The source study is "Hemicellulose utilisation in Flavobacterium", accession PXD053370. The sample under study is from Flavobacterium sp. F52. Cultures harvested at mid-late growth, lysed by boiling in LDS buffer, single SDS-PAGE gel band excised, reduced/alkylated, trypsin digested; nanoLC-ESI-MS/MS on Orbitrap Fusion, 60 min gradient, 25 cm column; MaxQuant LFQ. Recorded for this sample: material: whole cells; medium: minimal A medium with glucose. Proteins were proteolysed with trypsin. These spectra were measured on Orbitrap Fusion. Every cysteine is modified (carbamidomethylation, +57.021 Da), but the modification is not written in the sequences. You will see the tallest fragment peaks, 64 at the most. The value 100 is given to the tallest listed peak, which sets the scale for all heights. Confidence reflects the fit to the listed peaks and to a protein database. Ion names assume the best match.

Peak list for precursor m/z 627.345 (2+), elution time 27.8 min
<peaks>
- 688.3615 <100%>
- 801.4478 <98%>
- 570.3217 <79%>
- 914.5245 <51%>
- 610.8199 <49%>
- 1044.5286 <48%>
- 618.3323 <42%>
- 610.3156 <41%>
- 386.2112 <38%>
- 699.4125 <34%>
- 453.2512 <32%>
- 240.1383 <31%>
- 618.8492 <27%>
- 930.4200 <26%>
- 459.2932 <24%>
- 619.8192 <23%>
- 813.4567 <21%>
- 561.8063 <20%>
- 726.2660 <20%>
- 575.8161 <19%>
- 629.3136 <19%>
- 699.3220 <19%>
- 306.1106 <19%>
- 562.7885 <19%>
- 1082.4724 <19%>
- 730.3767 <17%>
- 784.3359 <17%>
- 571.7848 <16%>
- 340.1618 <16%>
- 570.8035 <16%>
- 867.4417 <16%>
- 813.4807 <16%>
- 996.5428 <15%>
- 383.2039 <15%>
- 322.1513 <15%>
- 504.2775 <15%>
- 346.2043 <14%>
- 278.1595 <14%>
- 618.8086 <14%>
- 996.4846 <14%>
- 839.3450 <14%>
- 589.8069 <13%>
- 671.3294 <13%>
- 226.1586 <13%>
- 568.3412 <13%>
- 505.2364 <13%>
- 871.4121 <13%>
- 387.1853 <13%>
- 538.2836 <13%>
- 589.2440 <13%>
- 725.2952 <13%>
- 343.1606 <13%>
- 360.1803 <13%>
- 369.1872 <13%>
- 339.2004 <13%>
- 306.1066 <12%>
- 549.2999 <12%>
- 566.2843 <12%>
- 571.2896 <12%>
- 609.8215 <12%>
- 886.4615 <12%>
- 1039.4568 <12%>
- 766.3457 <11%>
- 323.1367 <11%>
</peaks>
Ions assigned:
mz,ion
322.15,b3-18
323.14,b3-17
339.20,int. PQL
340.16,b3
343.16,int. IND
346.20,y3
453.25,b4
459.29,y4
549.30,b5-17
561.81,y10-17^2+
570.32,y10^2+
618.33,prec-18^2+
671.33,y6-17
688.36,y6
801.45,y7
914.52,y8
Candidates, best first:
1. NPQLINDLAQK (confident)
Modifications: none; Calculated mass: 1252.6776 Da; Precursor neutral mass: 1252.675 Da